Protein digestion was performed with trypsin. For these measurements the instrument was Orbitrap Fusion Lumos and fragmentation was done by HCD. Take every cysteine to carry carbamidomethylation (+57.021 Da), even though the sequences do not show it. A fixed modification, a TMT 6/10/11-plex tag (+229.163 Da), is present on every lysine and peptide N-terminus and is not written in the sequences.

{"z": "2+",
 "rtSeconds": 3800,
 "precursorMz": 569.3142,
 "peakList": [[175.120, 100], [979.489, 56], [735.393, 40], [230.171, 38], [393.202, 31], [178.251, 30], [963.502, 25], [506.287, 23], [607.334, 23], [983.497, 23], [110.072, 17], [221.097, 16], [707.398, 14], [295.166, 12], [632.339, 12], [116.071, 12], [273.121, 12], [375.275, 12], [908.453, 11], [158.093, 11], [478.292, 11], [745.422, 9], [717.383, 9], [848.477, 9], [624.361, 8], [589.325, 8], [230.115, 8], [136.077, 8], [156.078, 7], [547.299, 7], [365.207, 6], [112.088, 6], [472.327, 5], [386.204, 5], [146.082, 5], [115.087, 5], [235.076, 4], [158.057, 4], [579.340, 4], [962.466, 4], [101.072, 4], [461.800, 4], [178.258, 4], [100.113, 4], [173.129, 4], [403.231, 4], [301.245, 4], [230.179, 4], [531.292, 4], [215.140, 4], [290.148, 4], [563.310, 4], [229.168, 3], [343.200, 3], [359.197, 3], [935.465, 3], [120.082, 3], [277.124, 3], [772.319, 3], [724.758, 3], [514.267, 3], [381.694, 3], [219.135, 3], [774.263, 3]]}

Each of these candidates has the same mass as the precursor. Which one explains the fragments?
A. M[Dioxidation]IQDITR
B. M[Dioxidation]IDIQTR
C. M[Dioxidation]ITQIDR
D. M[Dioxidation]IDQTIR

M[Dioxidation]ITQIDR, choice C.

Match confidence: 0.90
Labelled peaks:
mz,ion
101.072,Imm-Q
112.088,Imm-R-NH3
158.093,y1-NH3+
175.120,y1+
215.140,internal-IT
230.115,internal-TQ
230.171,whole tag
273.121,y2-NH3+
290.148,y2+
343.200,internal-ITQ
365.207,a1+
386.204,y3-NH3+
393.202,b1+
403.231,y3+
478.292,a2+
506.287,b2+
514.267,y4-NH3+
531.292,y4+
579.340,a3+
589.325,b3-H2O+
607.334,b3+
632.339,y5+
707.398,a4+
717.383,b4-H2O+
735.393,b4+
745.422,y6+
848.477,b5+
963.502,b6+